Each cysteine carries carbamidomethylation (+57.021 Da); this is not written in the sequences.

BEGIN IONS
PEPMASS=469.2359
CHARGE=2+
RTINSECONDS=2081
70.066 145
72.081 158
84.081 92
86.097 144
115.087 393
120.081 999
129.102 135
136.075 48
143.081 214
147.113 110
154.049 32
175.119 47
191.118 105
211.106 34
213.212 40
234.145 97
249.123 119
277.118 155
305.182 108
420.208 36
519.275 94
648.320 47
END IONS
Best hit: AAFEVDASK [99%]
Mods: none; Elemental formula: C41H64N10O15; Calculated monoisotopic mass: 936.4553 Da; Error: +2.1 ppm; Intensity explained: 82%; Residues whose order the peaks leave open: none
Marked peaks: {"imm. V": 72.081, "imm. K-NH3": 84.081, "a2": 115.087, "imm. F": 120.081, "y1-H2O": 129.102, "b2": 143.081, "y1": 147.113, "y2": 234.145, "int FE-CO": 249.123, "int FE": 277.118, "y3": 305.182, "y4": 420.208, "y5": 519.275, "y6": 648.320}

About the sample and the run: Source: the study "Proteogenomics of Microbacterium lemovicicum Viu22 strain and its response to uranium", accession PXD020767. Organism: Microbacterium sp. LEw-1055. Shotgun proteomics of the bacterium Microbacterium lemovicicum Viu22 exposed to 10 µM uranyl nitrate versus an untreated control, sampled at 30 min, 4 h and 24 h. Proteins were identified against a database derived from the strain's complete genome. Experimental condition: strain: Viu22. The digest was prepared with trypsin. Acquired on Q Exactive HF.